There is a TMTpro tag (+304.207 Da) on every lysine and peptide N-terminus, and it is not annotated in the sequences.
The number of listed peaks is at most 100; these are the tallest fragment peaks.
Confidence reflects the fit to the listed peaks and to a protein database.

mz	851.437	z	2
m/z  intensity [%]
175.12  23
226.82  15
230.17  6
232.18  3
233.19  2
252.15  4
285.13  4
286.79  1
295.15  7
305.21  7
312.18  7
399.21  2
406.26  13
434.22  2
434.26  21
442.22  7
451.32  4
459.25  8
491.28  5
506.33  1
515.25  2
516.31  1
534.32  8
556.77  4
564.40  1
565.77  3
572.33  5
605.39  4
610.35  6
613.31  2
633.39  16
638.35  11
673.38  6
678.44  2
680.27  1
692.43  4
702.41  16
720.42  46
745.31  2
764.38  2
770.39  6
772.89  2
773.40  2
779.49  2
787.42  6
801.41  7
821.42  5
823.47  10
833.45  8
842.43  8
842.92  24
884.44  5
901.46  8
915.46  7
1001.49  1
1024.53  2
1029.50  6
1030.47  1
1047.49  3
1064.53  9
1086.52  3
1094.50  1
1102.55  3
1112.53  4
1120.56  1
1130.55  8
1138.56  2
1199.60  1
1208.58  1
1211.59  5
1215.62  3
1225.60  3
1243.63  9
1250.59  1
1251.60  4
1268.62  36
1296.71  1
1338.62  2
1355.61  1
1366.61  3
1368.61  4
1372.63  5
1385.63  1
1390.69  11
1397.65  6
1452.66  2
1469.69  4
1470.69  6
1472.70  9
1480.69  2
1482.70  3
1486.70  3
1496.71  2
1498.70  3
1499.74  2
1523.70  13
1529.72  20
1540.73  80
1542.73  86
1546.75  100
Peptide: EGFYNNTIFHR
Confidence in the match: 99%
Other candidates: none found
Monoisotopic mass: 1700.8595 Da
Share of listed intensity explained: 35%
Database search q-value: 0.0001
Order not fixed by the main ion series: none
Identified fragments: y1 (175.12), y2-NH3 (295.15), intact tag (305.21), y2 (312.18), a1 (406.26), b1 (434.26), y3-NH3 (442.22), y3 (459.25), b2 (491.28), y4 (572.33), a3 (610.35), b3 (638.35), y5 (673.38), b10++ (764.38), y6-NH3 (770.39), y6 (787.42), b4 (801.41), parent-H2O++ (842.43), parent-NH3++ (842.92), y7-NH3 (884.44), y7 (901.46), b5 (915.46), b6 (1029.50), y8-NH3 (1047.49), y8 (1064.53), a7 (1102.55), b7-H2O (1112.53), b7 (1130.55), y9 (1211.59), b8-H2O (1225.60), b8 (1243.63), y10-NH3 (1251.60), y10 (1268.62), b9 (1390.69)

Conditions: Protease: trypsin. The instrument used was Orbitrap Fusion Lumos.